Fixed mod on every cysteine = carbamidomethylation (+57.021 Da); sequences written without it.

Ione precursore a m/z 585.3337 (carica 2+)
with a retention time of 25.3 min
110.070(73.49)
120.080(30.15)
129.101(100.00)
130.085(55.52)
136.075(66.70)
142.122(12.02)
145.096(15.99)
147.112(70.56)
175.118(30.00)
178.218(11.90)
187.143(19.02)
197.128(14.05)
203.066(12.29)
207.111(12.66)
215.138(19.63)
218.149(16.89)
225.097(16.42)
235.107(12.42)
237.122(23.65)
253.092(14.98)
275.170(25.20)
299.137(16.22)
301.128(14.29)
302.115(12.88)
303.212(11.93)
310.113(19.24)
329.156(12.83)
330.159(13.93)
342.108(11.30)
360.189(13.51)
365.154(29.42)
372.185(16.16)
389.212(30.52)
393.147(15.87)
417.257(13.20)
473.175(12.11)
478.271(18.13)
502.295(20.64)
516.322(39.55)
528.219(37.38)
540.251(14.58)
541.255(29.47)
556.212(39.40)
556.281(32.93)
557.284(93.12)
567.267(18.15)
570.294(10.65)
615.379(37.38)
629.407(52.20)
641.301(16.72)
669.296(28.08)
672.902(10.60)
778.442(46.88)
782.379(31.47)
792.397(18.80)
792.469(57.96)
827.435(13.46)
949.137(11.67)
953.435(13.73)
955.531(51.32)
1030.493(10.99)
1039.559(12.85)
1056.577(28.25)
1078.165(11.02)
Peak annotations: y1+ at 147.11; y2+ at 303.21; y3+ at 417.26; y4+ at 516.32; y5+ at 629.41; y6+ at 792.47; y7+ at 955.53; y7++ at 478.27; y8+ at 1056.58; b2+ at 215.14; y1-H2O+ at 129.10; y1-NH3+ at 130.09; y8-NH3+ at 1039.56; b2-H2O+ at 197.13; b3-H2O+ at 360.19; a2+ at 187.14; immonium Y at 136.08
ID: ITYYIVNRK - very strong, 99%
Elemental formula: C55H88N14O14; Calculated monoisotopic mass: 1168.6604 Da; Intensity explained: 38%; Bond coverage: 8 of 8; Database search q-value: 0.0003

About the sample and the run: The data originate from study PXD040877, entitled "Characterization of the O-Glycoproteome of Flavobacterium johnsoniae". Source organism: Flavobacterium johnsoniae UW101. The sample: strain: UW101; material: soluble fraction; extract: SDS-PAGE gel bands, trypsin digest. Proteolytic enzyme: trypsin. The instrument used was Orbitrap Fusion Lumos.